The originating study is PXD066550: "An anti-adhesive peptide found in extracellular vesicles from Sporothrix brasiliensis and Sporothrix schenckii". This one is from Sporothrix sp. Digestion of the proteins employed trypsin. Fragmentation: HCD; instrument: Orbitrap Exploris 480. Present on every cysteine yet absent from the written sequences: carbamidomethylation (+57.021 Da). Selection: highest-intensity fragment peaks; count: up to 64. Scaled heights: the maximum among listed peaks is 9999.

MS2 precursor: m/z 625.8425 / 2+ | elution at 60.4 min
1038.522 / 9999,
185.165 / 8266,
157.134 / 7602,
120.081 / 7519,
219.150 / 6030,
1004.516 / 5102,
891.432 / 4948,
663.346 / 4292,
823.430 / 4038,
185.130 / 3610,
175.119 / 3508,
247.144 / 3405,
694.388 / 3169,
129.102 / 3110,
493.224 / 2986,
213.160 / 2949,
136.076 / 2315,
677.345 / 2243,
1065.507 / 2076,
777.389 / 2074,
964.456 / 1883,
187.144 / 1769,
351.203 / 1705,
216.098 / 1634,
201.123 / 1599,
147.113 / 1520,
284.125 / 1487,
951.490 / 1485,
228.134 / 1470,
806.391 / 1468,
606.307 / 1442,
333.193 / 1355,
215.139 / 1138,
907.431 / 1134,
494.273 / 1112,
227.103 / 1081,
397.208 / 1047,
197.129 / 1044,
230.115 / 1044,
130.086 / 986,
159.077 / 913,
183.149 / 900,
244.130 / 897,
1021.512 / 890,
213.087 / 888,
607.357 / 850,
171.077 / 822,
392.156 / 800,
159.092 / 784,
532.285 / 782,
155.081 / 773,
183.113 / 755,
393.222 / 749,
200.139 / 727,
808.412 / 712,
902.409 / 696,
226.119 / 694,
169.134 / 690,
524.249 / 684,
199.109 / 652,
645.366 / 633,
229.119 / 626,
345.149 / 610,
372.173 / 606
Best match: VISQESLTAFR
Estimated probability: 99%
Formula: C55H91N15O18 | Theoretical neutral mass: 1249.6667 Da | Error: +3.0 ppm | Cleavages seen: 8 of 10 | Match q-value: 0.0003 | Observed mass: 1249.670 Da | Order not shown by the fragments: V1-I2, A9-F10
Labelled peaks:
  175.119 y1+ +R
  393.222 y3+ +AF
  494.273 y4+ +T
  607.357 y5+ +L
  694.388 y6+ +S
  823.430 y7+ +E
  951.490 y8+ +Q
  1038.522 y9+ +S
  213.160 b2+ +VI
  185.165 a2+
  120.081 immonium F
Apparently also in the isolation window: ALTGTEAICWK, charge 2, m/z 625.32; its peaks: y1+ 147.113, b2+ 185.130, y2+ 333.193, y3+ 493.224, y4+ 606.307, y5+ 677.345, y6+ 806.391, y7+ 907.431, y8+ 964.456, y9+ 1065.507